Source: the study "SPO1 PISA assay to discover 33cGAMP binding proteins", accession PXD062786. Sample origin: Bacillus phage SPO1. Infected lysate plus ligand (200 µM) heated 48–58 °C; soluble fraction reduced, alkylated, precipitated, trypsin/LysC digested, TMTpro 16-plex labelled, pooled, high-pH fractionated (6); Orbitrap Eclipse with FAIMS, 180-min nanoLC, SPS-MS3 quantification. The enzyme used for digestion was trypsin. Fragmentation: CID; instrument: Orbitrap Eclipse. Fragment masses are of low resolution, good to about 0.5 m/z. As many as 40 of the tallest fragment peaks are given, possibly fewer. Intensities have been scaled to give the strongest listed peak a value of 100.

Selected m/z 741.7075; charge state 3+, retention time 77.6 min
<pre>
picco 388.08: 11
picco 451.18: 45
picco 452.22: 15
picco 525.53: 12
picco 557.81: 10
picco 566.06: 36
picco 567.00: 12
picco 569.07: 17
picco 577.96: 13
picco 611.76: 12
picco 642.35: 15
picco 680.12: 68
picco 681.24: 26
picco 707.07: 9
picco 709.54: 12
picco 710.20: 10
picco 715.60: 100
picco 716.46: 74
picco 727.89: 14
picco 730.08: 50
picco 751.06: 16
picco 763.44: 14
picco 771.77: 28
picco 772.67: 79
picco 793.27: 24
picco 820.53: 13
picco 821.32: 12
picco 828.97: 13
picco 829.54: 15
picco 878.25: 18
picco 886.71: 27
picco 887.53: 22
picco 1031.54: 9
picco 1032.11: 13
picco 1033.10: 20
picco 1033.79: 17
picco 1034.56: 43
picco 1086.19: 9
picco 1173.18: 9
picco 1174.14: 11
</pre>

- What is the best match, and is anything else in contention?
  [+304.2071]-EM[+15.9949]GLSM[+15.9949]TSQELNDK[+304.2071] - 99%

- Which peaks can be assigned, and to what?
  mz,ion
715.60,b10++
772.67,b11++
680.12,y3
451.18,y1
566.06,y2
681.24,y3 13C
793.27,y4 or y11++
569.07,y7++
751.06,b4
829.54,b12++
642.35,b9-H2O++
452.22,y1 13C
525.53,y6++
567.00,y2 13C
1086.19,b7
1173.18,b8

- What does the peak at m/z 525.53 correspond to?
  The peak at m/z 525.53 is y6++: the last 6 residues (QELNDK), charge 2+.